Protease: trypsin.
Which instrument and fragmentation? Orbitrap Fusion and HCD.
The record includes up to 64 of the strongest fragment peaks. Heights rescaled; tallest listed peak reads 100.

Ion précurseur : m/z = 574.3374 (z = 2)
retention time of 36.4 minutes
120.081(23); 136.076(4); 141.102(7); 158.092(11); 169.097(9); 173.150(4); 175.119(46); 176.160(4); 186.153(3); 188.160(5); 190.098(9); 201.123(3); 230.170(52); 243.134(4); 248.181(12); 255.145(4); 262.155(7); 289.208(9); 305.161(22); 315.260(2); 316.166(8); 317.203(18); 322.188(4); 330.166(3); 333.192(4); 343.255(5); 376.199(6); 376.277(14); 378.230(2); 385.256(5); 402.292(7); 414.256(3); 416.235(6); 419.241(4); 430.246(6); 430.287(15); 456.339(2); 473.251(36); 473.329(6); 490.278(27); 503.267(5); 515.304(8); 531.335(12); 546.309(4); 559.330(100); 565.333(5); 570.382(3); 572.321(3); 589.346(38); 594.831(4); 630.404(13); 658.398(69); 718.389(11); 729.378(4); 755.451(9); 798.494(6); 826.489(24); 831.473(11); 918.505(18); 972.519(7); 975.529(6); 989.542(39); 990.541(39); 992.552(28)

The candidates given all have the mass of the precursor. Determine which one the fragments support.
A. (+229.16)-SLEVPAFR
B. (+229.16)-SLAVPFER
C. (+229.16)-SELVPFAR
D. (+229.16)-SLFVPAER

Answer: A

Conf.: very high
Ion assignments:
ion	m/z
b3	559.330
b4	658.398
intact tag	230.170
y1	175.119
y5	589.346
y4-NH3	473.251
y4	490.278
b6	826.489
immonium F	120.081
y2-NH3	305.161
b1	317.203
b2	430.287
a4	630.404
a3	531.335
y7	831.473
y1-NH3	158.092
y6	718.389
b5	755.451
internal PA	169.097
a1	289.208
internal PAF	316.166
a2	402.292
internal PA-CO	141.102
a6	798.494
y3-NH3	376.199
parent-H2O++	565.333
internal LE	243.134
y2	322.188
y5-NH3	572.321